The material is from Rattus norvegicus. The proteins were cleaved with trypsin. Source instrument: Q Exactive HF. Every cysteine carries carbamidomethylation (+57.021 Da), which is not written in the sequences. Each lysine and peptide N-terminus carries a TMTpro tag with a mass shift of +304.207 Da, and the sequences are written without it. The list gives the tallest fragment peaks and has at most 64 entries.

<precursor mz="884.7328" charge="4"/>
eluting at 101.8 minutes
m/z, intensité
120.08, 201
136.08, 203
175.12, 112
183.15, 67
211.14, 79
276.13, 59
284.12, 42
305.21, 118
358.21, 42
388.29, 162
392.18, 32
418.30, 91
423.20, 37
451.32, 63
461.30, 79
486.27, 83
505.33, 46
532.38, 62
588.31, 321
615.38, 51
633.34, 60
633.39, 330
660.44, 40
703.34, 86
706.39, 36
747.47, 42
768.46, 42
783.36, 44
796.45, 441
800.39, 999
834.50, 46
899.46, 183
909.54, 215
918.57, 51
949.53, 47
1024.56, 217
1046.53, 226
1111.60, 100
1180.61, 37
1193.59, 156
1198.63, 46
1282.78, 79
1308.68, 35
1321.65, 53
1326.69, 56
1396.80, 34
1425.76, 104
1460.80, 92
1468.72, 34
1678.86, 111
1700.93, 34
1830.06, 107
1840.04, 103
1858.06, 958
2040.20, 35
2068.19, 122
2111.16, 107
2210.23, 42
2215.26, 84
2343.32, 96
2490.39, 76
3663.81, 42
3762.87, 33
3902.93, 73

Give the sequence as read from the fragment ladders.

The 4+ precursor at m/z 884.7328 corresponds to a neutral mass of 3534.902 Da.

y series, read from the C-terminus, beginning at water plus a proton (19.018):
y1 175.12: +156.10 = R
y? 588.31: +413.19 = residues not identified by this step
y? 703.34: +115.03 = D
y? 800.39: +97.05 = P
y? 899.46: +99.07 = V
y? 1046.53: +147.07 = F
y? 1193.59: +147.06 = F
y? 1321.65: +128.06 = Q
y? 1468.72: +147.07 = F
y? 1678.86: +210.14 = possibly L/I + P (order not shown)
y? 2111.16: +432.30 = K(+304.21)
y? 2210.23: +99.07 = V
The whole peptide (MH+) lies 1325.68 above the last y ion, matching residues not identified by this step

b ions, from the N-terminus, starting at a proton (1.007):
b1 418.30: +417.29 = L/I with the terminal +304.21
b2 505.33: +87.03 = S
b3 633.39: +128.06 = Q
b4 796.45: +163.06 = Y
b5 909.54: +113.09 = L/I
b6 1024.56: +115.02 = D
b7 1111.60: +87.04 = S
b8 1198.63: +87.03 = S
b9 1326.69: +128.06 = Q
b10 1425.76: +99.07 = V
b11 1858.06: +432.30 = K(+304.21)
b13 2068.19: +210.13 = possibly L/I + P (order not shown)
b14 2215.26: +147.07 = F
b15 2343.32: +128.06 = Q
b16 2490.39: +147.07 = F

These steps get as far as LSQYLDSSQVK<210.13>FQFFVPD<413.19>R, leaving the gaps open. Mass does not tell L from I, so L stands for either.

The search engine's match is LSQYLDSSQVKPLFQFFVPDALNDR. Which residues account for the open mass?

210.13 Da is PL, whose residues add up to 210.137.
413.19 Da is ALND, whose residues add up to 413.191.
Its calculated mass is 3534.901 Da, and the precursor gives 3534.902.

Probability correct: 99%
Labelled peaks: 120.08 [Imm-F]; 136.08 [Imm-Y]; 175.12 [y(1)]; 183.15 [internal-PL-CO]; 211.14 [internal-PL]; 276.13 [internal-FQ]; 284.12 [internal-PDA]; 305.21 [intact tag]; 358.21 [internal-PLF]; 392.18 [y(7)-NH3²⁺]; 418.30 [b(1)]; 423.20 [internal-FQF]; 486.27 [internal-PLFQ]; 505.33 [b(2)]; 532.38 [internal-VK]; 588.31 [y(5)]; 615.38 [b(3)-H2O]; 633.34 [internal-PLFQF]; 633.39 [b(3)]; 660.44 [internal-QVK]; 703.34 [y(6)]; 747.47 [internal-SQVK]; 768.46 [a(4)]; 783.36 [y(7)-NH3]; 796.45 [b(4)]; 800.39 [y(7)]; 899.46 [y(8)]; 909.54 [b(5)]; 1024.56 [b(6)]; 1046.53 [y(9)]; 1111.60 [b(7)]; 1180.61 [b(8)-H2O]; 1193.59 [y(10)]; 1198.63 [b(8)]; 1308.68 [b(9)-H2O]; 1321.65 [y(11)]; 1326.69 [b(9)]; 1425.76 [b(10)]; 1468.72 [y(12)]; 1678.86 [y(14)]; 1830.06 [a(11)]; 1840.04 [b(11)-H2O]; 1858.06 [b(11)]; 2040.20 [a(13)]; 2068.19 [b(13)]; 2111.16 [y(15)]; 2210.23 [y(16)]; 2215.26 [b(14)]; 2343.32 [b(15)]; 2490.39 [b(16)]